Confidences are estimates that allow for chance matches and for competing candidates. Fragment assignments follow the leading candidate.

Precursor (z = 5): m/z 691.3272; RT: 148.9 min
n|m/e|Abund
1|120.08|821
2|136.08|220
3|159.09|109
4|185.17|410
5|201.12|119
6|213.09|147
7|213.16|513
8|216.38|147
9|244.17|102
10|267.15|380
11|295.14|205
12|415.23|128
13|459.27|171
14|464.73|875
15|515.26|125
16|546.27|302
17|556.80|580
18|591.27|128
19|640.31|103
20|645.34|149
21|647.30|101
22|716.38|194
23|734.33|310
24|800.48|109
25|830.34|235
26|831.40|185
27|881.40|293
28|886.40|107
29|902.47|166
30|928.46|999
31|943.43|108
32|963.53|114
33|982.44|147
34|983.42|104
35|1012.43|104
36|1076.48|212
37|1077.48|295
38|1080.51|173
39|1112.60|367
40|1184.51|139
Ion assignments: [(982.44, "y8"), (1184.51, "y10"), (213.16, "b2"), (185.17, "a2"), (120.08, "immonium F"), (136.08, "immonium Y")]
Rank 1: LVIPGGIDTSTHFHQTFMNATCVDDFYHGTK, probability 60%; another sequence or form, probability 40%

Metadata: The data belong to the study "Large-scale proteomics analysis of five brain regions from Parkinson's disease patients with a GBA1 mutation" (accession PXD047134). The sample was taken from Homo sapiens. Conditions of this sample: material: brain tissue; clinical group: idiopathic Parkinson's disease. Protease used: trypsin. Note that the data were acquired on Q Exactive HF with HCD fragmentation.